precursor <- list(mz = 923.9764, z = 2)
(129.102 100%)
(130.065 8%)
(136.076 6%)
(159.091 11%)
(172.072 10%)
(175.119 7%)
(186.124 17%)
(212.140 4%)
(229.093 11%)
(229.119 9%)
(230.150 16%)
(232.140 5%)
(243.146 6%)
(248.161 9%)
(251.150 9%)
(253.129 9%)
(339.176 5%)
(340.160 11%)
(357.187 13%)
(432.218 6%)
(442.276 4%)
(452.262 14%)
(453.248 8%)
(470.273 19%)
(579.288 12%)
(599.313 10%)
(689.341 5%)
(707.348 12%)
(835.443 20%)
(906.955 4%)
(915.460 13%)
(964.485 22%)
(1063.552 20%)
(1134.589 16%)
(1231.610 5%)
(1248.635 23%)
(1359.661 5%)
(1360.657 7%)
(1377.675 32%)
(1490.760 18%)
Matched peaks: y1+ = 175.119, y2+ = 232.140, y4+ = 432.218, y5+ = 579.288, y6+ = 707.348, y7+ = 835.443, y8+ = 964.485, y9+ = 1063.552, y10+ = 1134.589, y11+ = 1248.635, y12+ = 1377.675, y12++ = 689.341, y13+ = 1490.760, b2+ = 172.072, b3+ = 229.093, b4+ = 357.187, b5+ = 470.273, b6+ = 599.313, y11-NH3+ = 1231.610, y12-H2O+ = 1359.661, y12-NH3+ = 1360.657, b4-H2O+ = 339.176, b4-NH3+ = 340.160, b5-H2O+ = 452.262, b5-NH3+ = 453.248, a5+ = 442.276, precursor-NH3++ = 915.460, int(GK) = 186.124, int(VE) = 229.119, int(GGK) = 243.146
Interpretation: NGGKIENAVEKQFEAGR 99%
Mods: none; Chemical formula: C78H127N25O27; Monoisotopic mass: 1845.9333 Da; Precursor mass error: +2.7 ppm; From protein: 40S ribosomal protein S8 (AA0117_g7983, A0A177E1U9); Residues whose order the peaks leave open: N1-G2, E14-A15

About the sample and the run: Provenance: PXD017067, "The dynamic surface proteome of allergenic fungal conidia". Recorded for this sample: organism: Alternaria alternata; material: resting conidia. Peptides were produced with trypsin as the protease. Instrument for these spectra: Q Exactive.